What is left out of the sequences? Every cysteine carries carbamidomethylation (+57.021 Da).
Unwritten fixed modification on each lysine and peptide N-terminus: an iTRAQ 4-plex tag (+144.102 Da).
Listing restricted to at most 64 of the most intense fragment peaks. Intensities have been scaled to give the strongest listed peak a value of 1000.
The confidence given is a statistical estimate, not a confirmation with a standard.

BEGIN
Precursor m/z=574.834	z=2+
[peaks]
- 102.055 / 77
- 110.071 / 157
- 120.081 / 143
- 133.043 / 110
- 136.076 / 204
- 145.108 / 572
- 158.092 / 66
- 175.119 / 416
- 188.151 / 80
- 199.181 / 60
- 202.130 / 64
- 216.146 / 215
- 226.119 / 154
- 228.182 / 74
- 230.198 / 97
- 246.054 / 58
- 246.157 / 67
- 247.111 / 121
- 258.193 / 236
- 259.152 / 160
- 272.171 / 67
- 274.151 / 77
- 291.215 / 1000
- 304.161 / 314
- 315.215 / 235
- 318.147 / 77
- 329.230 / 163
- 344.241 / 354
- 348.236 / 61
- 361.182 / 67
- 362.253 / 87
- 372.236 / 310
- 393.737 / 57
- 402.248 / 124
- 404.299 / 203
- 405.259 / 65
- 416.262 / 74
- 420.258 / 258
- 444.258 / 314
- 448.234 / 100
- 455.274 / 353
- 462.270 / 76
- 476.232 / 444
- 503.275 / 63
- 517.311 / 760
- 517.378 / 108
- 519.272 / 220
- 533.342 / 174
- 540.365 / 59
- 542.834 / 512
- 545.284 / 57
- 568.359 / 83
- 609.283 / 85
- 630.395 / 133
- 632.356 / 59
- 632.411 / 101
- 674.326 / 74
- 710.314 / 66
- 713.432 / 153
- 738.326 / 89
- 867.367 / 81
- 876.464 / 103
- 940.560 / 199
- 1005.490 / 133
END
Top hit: GGIM[Oxidation]LPEK (confidence 0.99)
Molecular formula: C45[13C]6H89N11[15N]2O14S | Explained intensity: 47% | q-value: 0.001
Peak identities: 102.055 immonium E, 145.108 whole tag, 202.130 b1, 259.152 b2, 291.215 y1, 318.147 internal GIM[Oxidation], 344.241 a3, 372.236 b3, 402.248 y2-H2O, 420.258 y2, 455.274 b4-CH4SO, 517.311 y3, 519.272 b4, 542.834 precursor-CH4SO++, 568.359 b5-CH4SO, 630.395 y4, 632.356 b5, 713.432 y5-CH4SO

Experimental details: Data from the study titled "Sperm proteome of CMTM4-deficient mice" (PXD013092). Sample: Mus musculus. Sample conditions: material: sperm; itraq mix: Cmtm4 knockout and wild type. Proteins were subjected to digestion with trypsin. Measurements were performed with Q Exactive as the instrument.